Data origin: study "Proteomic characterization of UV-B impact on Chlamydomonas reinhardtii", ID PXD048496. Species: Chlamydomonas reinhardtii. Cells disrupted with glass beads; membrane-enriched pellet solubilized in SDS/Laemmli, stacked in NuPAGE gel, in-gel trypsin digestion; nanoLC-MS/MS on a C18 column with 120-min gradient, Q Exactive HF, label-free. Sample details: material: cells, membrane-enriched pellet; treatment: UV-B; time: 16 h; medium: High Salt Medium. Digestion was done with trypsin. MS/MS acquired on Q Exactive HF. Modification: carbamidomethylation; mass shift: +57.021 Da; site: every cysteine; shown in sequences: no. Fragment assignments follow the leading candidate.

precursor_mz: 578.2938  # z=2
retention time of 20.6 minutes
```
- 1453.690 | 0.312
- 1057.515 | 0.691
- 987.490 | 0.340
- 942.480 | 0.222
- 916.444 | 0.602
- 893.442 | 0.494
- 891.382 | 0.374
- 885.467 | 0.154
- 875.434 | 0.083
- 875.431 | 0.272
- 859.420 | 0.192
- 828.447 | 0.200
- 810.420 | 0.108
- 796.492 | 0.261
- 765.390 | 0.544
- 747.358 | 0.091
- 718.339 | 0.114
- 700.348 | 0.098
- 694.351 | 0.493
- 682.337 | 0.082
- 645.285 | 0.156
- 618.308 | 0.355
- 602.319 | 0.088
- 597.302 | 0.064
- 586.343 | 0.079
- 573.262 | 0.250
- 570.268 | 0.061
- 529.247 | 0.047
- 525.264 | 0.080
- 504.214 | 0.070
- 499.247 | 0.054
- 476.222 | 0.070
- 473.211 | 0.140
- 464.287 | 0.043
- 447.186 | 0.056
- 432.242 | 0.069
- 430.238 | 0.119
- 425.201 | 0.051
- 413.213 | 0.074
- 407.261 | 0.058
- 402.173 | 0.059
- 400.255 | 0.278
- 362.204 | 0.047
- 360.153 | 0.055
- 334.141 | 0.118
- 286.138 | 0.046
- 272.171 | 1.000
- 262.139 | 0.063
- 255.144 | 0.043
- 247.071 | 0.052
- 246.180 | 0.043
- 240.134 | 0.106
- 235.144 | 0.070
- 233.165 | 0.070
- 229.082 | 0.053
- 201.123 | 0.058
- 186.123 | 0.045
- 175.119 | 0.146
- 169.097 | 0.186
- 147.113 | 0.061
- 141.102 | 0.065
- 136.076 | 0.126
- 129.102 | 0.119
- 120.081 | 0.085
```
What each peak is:
mz,ion
175.119,y1 +R
272.171,y2 +P
916.444,y8
987.490,y9 +A
169.097,b2 +PA
240.134,b3 +A
525.264,b6 +PTS
255.144,y2-17
700.348,y6-18
141.102,a2
286.138,internal PTS
360.153,internal PFD
447.186,internal SPFD
645.285,internal PTSPFD
120.081,F immonium
Sequences that fit:
#1 PAAPTSPFDPR (confidence 0.99)
Modifications: none; Chemical formula: C52H78N14O16; Calculated mass: 1154.5720 Da; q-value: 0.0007; Taxon: Chlamydomonas reinhardtii; Neutral mass: 1154.573 Da; Order not fixed by the main ion series: P1-A2, P4-S6, P7-D9